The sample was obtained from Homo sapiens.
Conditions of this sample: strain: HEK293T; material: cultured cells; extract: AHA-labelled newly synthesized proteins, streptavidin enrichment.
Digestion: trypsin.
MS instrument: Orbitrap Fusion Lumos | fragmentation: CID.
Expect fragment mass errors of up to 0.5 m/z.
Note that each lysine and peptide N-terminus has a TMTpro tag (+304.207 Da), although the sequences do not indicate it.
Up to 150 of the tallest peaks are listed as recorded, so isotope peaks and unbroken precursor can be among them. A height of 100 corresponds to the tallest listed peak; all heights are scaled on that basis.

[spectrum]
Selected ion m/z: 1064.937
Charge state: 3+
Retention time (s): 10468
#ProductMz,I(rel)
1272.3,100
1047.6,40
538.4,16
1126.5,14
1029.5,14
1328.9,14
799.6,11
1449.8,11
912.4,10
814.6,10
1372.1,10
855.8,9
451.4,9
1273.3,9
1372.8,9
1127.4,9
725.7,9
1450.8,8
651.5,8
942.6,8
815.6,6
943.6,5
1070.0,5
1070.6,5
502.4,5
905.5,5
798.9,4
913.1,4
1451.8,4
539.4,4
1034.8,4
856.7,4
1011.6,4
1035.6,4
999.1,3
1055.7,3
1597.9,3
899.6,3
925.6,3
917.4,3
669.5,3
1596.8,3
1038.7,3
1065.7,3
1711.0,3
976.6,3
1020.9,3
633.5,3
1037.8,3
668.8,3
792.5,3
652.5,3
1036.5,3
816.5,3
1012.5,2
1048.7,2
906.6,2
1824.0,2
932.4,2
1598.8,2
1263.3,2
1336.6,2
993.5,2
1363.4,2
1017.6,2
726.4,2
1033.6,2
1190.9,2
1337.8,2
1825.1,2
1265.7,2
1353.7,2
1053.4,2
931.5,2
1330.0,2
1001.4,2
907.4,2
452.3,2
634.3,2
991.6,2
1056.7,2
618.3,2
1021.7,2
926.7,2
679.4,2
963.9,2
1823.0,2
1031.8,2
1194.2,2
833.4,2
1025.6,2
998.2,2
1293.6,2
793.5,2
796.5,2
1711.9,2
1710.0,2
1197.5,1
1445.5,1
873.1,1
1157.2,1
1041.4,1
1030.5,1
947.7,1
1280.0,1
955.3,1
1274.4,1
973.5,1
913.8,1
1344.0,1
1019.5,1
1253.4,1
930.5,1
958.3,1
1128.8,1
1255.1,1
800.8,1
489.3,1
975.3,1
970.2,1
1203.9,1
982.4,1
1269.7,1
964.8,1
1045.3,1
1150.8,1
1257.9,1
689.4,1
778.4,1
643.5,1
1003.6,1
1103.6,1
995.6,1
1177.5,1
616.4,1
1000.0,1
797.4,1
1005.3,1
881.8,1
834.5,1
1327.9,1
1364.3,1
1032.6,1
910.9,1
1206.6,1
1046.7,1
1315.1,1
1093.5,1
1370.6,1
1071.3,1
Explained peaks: 451.4 is y1 +K | 538.4 is y2 +S | 651.5 is y3 +L | 814.6 is y4 +Y | 942.6 is y5 +Q | 1055.7 is y6 +I | 792.5 is b4 | 905.5 is b5 +L | 1336.6 is b9 | 1449.8 is b10 +I | 725.7 is b10 2+ | 855.8 is b12 2+ +FL | 912.4 is b13 2+ +L | 1372.1 is b21 2+ | 925.6 is y5-NH3 | 1038.7 is y6-NH3 | 1126.5 is b17 2+ or y7 | 539.4 is y2 isotope | 652.5 is y3 isotope | 793.5 is b4 isotope | 815.6 is y4 isotope | 906.6 is b5 isotope | 926.7 is y5-NH3 isotope | 943.6 is y5 isotope | 1056.7 is y6 isotope | 1337.8 is b9 isotope | 1450.8 is b10 isotope
Likeliest peptide: FLNLLMNDAIFLLDEAIQYLSK
ID confidence: 99%
PTMs: only the fixed ones
Calculated monoisotopic mass: 3191.7801 Da
Taxon: Homo sapiens
Observed mass: 3191.789 Da
Order taken from the database: F1-L4, M6-A9, F11-L12, D14-A16